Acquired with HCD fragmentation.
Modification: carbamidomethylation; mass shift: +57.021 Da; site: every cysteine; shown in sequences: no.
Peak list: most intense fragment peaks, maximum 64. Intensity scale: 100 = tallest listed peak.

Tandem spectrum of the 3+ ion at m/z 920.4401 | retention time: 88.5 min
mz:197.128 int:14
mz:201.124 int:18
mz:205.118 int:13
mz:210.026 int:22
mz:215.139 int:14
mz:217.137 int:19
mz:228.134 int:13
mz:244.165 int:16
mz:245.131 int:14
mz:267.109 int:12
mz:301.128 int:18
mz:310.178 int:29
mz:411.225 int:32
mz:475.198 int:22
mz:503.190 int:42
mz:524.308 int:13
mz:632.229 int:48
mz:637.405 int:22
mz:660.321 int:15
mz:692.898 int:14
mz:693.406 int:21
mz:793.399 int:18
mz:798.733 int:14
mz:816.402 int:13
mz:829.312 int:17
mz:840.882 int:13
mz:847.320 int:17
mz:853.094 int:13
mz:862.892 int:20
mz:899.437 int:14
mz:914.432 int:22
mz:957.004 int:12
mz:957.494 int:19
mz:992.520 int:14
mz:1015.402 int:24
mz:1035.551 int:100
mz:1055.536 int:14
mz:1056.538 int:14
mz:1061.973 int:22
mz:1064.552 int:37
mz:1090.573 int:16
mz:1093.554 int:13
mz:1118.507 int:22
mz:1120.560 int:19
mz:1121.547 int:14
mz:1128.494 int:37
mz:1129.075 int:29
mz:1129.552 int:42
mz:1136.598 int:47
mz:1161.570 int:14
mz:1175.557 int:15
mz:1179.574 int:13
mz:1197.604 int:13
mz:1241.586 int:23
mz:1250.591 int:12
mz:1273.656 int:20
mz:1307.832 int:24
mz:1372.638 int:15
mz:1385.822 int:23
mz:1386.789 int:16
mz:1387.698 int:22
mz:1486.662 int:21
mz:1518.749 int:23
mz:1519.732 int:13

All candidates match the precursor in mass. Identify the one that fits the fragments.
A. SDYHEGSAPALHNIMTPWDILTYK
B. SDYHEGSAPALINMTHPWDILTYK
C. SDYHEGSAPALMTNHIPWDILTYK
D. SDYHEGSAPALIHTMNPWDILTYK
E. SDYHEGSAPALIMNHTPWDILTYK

Select E (SDYHEGSAPALIMNHTPWDILTYK).

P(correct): 0.99
Peak annotations:
ion	m/z
internal LT-H2O	197.128
internal LT	215.139
internal IM-CO	217.137
internal IM	245.131
internal HE	267.109
internal YH	301.128
y2	310.178
y3	411.225
b4	503.190
y4	524.308
b5	632.229
y5	637.405
y21^3	798.733
y13^2	816.402
b8-H2O	829.312
b8	847.320
y22^3	853.094
b16^2	862.892
prec-H2O^3	914.432
y16^2	957.004
y17^2	992.520
b10	1015.402
y8	1035.551
y19-H2O^2	1055.536
b19^2	1061.973
y19^2	1064.552
b20^2	1118.507
y20-NH3^2	1120.560
b11	1128.494
y20^2	1129.075
y9	1136.598
y21^2	1197.604
b12	1241.586
y10	1273.656
b13	1372.638
y11	1387.698
b14	1486.662
y12	1518.749